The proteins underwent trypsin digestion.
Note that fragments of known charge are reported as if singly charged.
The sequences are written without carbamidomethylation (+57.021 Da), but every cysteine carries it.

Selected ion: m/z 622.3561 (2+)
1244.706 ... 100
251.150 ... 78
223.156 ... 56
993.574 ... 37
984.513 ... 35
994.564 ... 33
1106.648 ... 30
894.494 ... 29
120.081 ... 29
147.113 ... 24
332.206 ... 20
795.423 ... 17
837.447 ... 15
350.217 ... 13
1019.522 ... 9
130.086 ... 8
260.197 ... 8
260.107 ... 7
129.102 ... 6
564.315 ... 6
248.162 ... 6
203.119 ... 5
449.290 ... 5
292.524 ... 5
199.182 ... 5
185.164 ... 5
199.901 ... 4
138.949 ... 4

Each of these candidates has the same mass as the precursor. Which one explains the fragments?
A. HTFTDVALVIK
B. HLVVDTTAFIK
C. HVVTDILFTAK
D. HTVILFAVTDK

Option B: HLVVDTTAFIK. The number of matched b and y ions is 4 for A, 12 for B, 2 for C and 2 for D.

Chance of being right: 99%
Interpreted peaks: Imm-F 120.081 | y(1)-H2O+ 129.102 | y(1)-NH3+ 130.086 | y(1)+ 147.113 | a(2)+ 223.156 | b(2)+ 251.150 | y(2)+ 260.197 | b(3)-H2O+ 332.206 | b(3)+ 350.217 | b(4)+ 449.290 | b(5)+ 564.315 | y(7)+ 795.423 | b(8)+ 837.447 | y(8)+ 894.494 | b(9)+ 984.513 | y(9)+ 993.574 | y(10)+ 1106.648